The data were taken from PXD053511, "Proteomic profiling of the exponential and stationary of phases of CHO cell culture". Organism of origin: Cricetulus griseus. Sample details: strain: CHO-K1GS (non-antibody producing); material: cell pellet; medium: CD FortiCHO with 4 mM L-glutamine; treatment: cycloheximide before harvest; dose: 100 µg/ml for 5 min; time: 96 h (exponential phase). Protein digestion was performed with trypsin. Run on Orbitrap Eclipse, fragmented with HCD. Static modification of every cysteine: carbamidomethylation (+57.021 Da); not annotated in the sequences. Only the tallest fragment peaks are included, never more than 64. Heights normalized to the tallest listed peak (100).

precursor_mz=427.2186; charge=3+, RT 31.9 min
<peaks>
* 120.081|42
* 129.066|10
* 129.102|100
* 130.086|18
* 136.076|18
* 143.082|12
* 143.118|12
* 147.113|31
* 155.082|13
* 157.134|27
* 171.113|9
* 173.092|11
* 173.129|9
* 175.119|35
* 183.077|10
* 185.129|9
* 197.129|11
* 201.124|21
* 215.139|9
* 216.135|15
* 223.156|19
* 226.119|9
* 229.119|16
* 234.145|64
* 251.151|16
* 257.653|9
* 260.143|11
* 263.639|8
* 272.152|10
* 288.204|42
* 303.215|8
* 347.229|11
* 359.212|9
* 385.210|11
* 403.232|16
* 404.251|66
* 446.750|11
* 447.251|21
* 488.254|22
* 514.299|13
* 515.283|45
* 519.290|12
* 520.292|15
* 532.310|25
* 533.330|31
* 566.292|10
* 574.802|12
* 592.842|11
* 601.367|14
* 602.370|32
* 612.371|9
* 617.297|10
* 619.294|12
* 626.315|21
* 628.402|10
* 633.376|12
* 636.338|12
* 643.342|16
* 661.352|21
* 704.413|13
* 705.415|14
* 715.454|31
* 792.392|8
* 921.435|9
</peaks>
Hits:
1. MKVEMEQGLSK: very strong
Calculated mass: 1278.6312 Da
Bonds covered: 10 of 10
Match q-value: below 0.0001
Neutral mass: 1278.634 Da
Assignments: 129.102 = y1-H2O+, 404.251 = y4+, 234.145 = y2+, 515.283 = y5-NH3+, 147.113 = y1+, 532.310 = y5+, 488.254 = b4+, 661.352 = y6+, 130.086 = y1-NH3+, 643.342 = y6-H2O+, 216.135 = y2-H2O+, 514.299 = y5-H2O+, 619.294 = b5+, 574.802 = y10++, 347.229 = y3+, 260.143 = b2+, 566.292 = y10-NH3++, 257.653 = y5-H2O++, 359.212 = b3+, 921.435 = y8+, 792.392 = y7+